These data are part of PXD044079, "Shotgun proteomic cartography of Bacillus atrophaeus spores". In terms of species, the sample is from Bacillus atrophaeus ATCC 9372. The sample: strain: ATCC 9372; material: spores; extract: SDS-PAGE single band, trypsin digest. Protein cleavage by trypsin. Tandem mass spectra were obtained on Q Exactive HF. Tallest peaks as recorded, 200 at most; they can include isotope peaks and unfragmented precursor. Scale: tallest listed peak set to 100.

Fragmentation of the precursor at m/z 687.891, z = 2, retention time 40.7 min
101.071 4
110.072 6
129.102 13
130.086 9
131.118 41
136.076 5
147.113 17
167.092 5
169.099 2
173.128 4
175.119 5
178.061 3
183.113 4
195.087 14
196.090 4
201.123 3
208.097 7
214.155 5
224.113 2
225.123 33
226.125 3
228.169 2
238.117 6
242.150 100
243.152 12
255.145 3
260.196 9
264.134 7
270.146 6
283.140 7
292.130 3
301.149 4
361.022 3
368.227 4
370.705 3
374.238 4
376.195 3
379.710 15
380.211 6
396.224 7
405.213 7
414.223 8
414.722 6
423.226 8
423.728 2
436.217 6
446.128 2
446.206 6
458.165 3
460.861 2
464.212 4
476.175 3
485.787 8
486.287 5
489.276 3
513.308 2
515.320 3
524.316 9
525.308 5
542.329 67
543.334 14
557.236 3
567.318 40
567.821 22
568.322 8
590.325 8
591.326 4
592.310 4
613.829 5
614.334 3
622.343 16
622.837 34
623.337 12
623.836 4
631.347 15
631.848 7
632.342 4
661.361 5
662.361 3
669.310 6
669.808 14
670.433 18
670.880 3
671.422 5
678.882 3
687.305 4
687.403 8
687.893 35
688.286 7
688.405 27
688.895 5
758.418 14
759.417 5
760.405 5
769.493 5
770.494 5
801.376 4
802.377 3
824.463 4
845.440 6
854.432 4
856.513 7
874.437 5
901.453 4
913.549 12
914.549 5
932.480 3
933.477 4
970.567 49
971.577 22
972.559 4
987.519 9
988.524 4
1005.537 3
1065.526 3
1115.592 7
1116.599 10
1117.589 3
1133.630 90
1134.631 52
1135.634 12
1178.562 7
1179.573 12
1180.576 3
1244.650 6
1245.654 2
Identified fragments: 147.113 is y1, 260.196 is y2, 374.238 is y3, 542.329 is y5, 769.493 is y7, 913.549 is y9, 970.567 is y10, 485.787 is y10^2, 1133.630 is y11, 567.318 is y11^2, 631.347 is y12^2, 242.150 is b2, 405.213 is b3, 1115.592 is b11, 129.102 is y1-H2O, 130.086 is y1-NH3, 525.308 is y5-NH3, 1116.599 is y11-NH3, 622.343 is y12-H2O^2, 622.837 is y12-NH3^2, 225.123 is b2-NH3, 214.155 is a2, 678.882 is p-H2O^2, 687.893 is p^2, 169.099 is internal-PA, 228.169 is internal-VK, 264.134 is internal-QY-CO, 283.140 is internal-PAN, 292.130 is internal-QY, 301.149 is internal-GGSV, 396.224 is internal-PANI, 101.071 is immonium Q, 136.076 is immonium Y, 226.125 is b2-NH3 13C, 243.152 is b2 13C, 486.287 is y10^2 13C, 543.334 is y5 13C, 567.821 is y11^2 13C, 568.322 is y11^2 13C2, 623.337 is y12-NH3^2 13C, 623.836 is y12-NH3^2 13C2, 631.848 is y12^2 13C, 770.494 is y7 13C, 914.549 is y9 13C, 971.577 is y10 13C, 1134.631 is y11 13C, 1135.634 is y11 13C2
Plausible peptides:
  IQYGGSVKPANIK, confident, 99%
Explained intensity: 64%
Cleavages seen: 9 of 12
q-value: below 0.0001
Protein match: Triosephosphate isomerase (tpiA, A0ABM5M187)
Position in protein: 208-220
Protein's organism: Bacillus atrophaeus
Measured neutral mass: 1373.767 Da
Order taken from the database: G5-S6, V7-K8, P9-A10